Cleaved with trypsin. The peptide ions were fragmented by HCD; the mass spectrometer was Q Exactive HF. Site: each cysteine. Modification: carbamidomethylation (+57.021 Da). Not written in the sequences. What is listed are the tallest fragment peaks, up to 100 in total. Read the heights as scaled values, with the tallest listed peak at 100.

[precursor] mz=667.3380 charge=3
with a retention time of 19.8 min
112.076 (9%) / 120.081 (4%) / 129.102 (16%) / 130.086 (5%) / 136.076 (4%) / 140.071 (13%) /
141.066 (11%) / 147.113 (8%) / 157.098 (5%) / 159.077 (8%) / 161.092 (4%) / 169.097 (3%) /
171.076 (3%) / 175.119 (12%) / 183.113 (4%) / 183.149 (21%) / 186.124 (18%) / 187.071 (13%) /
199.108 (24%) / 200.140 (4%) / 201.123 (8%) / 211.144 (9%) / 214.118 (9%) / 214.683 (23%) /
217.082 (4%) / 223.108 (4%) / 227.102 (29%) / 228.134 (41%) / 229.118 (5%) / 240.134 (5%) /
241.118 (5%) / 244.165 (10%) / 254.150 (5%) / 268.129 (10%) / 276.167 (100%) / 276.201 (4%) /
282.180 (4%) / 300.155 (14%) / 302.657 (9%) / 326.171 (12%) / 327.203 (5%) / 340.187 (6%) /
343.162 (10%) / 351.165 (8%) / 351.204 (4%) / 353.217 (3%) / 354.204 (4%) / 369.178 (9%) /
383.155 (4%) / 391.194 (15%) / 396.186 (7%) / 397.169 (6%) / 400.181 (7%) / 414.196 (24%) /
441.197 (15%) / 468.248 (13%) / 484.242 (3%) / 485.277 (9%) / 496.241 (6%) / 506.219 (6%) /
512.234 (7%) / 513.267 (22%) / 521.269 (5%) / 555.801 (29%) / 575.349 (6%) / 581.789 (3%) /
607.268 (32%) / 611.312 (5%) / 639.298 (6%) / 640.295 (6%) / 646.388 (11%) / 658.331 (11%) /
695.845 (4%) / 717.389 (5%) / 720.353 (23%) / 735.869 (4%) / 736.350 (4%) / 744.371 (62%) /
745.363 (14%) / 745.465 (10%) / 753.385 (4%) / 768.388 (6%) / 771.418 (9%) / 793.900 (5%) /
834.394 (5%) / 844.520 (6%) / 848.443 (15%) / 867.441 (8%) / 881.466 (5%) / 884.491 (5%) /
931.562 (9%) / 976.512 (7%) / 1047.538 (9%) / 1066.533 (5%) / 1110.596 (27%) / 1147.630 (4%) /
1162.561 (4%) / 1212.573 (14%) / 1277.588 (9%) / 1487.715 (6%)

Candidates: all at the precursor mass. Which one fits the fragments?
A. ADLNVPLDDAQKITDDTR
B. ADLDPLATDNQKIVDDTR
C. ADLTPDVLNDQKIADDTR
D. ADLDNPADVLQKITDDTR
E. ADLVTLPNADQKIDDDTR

Result: A, ADLNVPLDDAQKITDDTR.

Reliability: 0.99
What each peak is:
- 175.119: y1
- 276.167: y2
- 391.194: y3
- 506.219: y4
- 607.268: y5
- 720.353: y6
- 848.443: y7
- 976.512: y8
- 1047.538: y9
- 1162.561: y10
- 581.789: y10^2
- 1277.588: y11
- 639.298: y11^2
- 695.845: y12^2
- 1487.715: y13
- 744.371: y13^2
- 793.900: y14^2
- 187.071: b2
- 300.155: b3
- 414.196: b4
- 513.267: b5
- 735.869: y13-NH3^2
- 396.186: b4-H2O
- 397.169: b4-NH3
- 496.241: b5-NH3
- 159.077: a2
- 326.171: internal PLD
- 327.203: internal LNV
- 343.162: internal DLN
- 441.197: internal PLDD
- 512.234: internal PLDDA
- 640.295: internal PLDDAQ